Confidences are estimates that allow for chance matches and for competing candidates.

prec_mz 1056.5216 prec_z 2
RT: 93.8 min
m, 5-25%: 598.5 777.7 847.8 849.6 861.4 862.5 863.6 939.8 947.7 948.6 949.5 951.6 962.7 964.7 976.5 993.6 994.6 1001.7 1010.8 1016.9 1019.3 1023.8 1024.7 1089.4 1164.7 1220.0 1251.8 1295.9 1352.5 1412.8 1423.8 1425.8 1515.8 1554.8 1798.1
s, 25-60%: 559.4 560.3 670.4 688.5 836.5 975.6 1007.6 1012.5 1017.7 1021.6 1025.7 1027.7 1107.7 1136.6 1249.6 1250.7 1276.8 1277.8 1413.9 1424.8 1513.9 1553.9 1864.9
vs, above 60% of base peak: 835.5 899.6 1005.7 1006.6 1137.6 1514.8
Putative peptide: none found

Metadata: Digestion protease: trypsin. Instrument: LTQ Orbitrap Elite (fragmentation by CID). Fragments were measured at unit resolution, so match them within 0.5 m/z.